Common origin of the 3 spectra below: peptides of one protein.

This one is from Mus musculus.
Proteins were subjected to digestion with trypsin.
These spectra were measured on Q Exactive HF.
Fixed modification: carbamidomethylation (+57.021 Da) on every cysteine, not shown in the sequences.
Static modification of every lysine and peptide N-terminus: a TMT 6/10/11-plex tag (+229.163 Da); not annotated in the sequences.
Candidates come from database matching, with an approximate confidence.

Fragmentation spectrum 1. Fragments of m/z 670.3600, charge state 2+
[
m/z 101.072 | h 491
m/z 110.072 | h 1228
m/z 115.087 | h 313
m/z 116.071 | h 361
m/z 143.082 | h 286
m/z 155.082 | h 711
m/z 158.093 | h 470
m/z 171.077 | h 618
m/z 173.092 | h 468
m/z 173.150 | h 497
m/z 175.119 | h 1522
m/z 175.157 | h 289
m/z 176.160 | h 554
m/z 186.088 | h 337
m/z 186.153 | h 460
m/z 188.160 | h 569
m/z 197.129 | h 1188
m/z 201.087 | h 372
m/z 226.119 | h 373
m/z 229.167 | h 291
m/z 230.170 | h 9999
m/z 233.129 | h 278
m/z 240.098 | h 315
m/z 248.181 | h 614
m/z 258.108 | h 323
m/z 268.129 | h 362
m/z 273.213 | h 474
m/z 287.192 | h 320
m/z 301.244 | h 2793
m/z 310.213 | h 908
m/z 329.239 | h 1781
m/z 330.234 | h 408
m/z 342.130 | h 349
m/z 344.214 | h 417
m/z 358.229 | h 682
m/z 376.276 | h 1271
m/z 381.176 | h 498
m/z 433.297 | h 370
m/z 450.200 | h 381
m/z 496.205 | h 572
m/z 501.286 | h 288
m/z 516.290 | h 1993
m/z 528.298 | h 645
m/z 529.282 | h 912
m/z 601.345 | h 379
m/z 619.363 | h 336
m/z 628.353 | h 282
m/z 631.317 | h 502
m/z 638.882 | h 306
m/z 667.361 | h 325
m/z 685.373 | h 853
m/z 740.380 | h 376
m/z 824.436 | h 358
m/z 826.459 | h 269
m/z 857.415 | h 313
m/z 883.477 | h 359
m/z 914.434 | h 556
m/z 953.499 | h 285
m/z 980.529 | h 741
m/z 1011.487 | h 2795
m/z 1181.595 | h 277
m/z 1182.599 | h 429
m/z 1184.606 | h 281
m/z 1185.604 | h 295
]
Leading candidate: VPGPEDAAQAR
Reliability: 90%
Fragment ions:
mz,ion
175.119,y(1) +R
516.290,y(5)
631.317,y(6) +D
857.415,y(8) +PE
914.434,y(9) +G
1011.487,y(10) +P
329.239,b(1) +V
824.436,b(6)
158.093,y(1)-NH3
301.244,a(1)
258.108,int(DAA)
342.130,int(PED)
381.176,int(PGPE)
496.205,int(PGPED)
101.072,Imm-Q
230.170,intact tag

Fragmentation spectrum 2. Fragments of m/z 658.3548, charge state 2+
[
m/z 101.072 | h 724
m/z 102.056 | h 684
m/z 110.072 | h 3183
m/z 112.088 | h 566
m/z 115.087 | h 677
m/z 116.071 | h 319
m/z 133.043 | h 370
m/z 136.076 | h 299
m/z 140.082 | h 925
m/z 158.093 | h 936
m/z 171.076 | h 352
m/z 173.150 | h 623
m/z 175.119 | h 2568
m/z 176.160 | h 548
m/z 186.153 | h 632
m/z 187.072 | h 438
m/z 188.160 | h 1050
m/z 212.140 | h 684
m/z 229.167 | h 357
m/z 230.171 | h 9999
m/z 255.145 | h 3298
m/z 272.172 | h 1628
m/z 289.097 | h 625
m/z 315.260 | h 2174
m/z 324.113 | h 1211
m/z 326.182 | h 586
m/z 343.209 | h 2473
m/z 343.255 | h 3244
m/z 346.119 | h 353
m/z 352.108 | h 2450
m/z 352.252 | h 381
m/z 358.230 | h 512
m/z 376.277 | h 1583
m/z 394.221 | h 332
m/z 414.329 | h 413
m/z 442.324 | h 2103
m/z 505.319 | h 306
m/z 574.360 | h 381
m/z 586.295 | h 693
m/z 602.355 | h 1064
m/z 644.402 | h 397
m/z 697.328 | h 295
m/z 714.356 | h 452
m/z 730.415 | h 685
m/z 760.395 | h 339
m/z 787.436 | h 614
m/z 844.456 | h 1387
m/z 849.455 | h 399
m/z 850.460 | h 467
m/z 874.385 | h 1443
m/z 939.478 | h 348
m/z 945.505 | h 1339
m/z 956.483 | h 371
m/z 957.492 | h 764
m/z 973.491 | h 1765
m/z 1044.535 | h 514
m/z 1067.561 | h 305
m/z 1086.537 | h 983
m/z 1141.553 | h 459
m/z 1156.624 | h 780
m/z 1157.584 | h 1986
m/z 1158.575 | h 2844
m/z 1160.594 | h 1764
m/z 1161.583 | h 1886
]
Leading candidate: LVCQGGEAPR
Reliability: 99%
Fragment ions:
mz,ion
175.119,y(1) +R
272.172,y(2) +P
343.209,y(3) +A
586.295,y(6) +GGE
714.356,y(7) +Q
874.385,y(8) +C
343.255,b(1) +L
442.324,b(2) +V
602.355,b(3) +C
730.415,b(4) +Q
787.436,b(5) +G
844.456,b(6) +G
973.491,b(7) +E
1044.535,b(8) +A
158.093,y(1)-NH3
255.145,y(2)-NH3
326.182,y(3)-NH3
697.328,y(7)-NH3
315.260,a(1)
414.329,a(2)
574.360,a(3)
945.505,a(7)
346.119,int(CQG)
101.072,Imm-Q
102.056,Imm-E
112.088,Imm-R-NH3
133.043,Imm-C(cam)
230.171,intact tag

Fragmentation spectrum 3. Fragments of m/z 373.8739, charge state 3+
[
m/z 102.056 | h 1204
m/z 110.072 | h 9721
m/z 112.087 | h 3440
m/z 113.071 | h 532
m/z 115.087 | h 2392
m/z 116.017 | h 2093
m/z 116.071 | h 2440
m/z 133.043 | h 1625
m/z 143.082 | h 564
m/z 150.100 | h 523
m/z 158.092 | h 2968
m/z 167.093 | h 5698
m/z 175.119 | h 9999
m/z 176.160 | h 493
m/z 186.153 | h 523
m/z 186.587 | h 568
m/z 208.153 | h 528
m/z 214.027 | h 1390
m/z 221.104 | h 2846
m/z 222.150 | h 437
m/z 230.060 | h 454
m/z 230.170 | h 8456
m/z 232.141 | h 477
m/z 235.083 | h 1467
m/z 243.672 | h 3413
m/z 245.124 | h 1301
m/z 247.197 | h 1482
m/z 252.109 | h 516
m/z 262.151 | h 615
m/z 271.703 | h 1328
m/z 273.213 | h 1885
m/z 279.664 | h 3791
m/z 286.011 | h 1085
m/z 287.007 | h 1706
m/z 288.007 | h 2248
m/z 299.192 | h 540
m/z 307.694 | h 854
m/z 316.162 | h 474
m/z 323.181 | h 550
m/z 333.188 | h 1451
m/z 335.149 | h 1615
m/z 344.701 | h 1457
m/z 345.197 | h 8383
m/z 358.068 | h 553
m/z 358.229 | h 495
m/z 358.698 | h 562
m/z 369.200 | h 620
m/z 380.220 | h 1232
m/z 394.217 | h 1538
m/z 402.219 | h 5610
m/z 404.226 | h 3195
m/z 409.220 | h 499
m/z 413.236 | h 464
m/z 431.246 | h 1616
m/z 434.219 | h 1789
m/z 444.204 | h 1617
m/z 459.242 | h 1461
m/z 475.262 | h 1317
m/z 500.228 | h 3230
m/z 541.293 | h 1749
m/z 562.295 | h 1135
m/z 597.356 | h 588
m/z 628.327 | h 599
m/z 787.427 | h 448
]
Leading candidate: RGDSAAASR
Reliability: 99%
Fragment ions:
mz,ion
175.119,y(1) +R
262.151,y(2) +S
333.188,y(3) +A
404.226,y(4) +A
475.262,y(5) +A
562.295,y(6) +S
222.150,b(2)^2+ +RG
279.664,b(3)^2+ +D
323.181,b(4)^2+ +S
358.698,b(5)^2+ +A
787.427,b(6) +A
394.217,b(6)^2+
158.092,y(1)-NH3
245.124,y(2)-NH3
316.162,y(3)-NH3
541.293,b(3)-NH3
628.327,b(4)-NH3
112.087,Imm-R-NH3
230.170,intact tag

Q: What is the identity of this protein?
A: Egl nine homolog 1 (Egln1, Q91YE3).

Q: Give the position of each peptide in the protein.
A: LVCQGGEAPR (56-65), RGDSAAASR (94-102), VPGPEDAAQAR (103-113).

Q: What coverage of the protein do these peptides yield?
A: Residues covered: 30; residues in the protein: 400; coverage: 8%.